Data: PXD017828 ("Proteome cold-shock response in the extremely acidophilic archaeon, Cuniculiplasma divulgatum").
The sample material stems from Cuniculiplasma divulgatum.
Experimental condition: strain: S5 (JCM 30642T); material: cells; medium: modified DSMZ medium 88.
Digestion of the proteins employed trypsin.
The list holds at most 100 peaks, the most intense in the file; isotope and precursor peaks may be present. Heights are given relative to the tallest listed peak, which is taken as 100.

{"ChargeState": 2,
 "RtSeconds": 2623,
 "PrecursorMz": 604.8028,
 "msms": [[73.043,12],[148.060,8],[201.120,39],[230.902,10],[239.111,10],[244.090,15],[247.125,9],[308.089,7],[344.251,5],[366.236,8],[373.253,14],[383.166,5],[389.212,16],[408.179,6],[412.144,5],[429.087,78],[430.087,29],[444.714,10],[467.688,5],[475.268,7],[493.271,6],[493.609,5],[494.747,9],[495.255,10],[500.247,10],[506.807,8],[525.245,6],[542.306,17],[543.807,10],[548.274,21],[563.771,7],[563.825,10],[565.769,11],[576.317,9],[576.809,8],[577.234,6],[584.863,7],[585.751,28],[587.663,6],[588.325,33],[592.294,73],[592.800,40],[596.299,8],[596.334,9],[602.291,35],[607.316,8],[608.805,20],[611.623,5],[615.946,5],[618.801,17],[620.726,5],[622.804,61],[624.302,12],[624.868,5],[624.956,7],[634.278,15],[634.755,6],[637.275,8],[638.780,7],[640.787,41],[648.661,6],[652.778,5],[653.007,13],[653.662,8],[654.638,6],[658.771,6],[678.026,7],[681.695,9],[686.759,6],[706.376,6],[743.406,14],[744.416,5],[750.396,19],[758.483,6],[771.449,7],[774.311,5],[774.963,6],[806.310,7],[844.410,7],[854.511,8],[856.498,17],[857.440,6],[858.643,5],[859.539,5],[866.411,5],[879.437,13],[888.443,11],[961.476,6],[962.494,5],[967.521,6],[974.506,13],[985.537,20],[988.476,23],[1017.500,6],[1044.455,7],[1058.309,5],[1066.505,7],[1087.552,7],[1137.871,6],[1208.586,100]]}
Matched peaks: 750.396: y6; 879.437: y7; 961.476: y8-NH3; 1208.586: parent
Top candidate: ETVENSNFIR
How sure: 0.60